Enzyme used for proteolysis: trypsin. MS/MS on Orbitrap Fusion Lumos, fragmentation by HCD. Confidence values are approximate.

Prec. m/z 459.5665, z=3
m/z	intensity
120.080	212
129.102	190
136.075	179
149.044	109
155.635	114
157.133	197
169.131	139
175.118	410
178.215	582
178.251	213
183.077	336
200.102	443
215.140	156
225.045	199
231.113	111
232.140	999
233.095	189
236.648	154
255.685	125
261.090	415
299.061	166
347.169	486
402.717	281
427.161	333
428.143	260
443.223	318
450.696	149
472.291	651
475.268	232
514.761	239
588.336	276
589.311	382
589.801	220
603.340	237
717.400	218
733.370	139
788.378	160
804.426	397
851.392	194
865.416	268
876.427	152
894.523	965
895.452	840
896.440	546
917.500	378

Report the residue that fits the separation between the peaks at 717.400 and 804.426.
The distance between the peaks is 87.026, which fits the residue mass of serine (S), 87.032.

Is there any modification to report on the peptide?
Yes, the peptide carries deamidation on N10.

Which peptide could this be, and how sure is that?
AQMELSEIKN[+0.9840]GR
Est. probability: 99%

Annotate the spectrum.
y1 = 175.118 | b2-NH3 = 183.077 | b2 = 200.102 | y2 = 232.140 | y3 = 347.169 | y7++ = 402.717 | y4 = 475.268 | y5 = 588.336 | y6 = 717.400 | y7 = 804.426 | y8 = 917.500

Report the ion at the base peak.
m/z 232.140, ion y2, the last 2 residues (GR), charge 1+.

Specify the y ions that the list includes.
y1, y2, y3, y4, y5, y6, y7 and y8.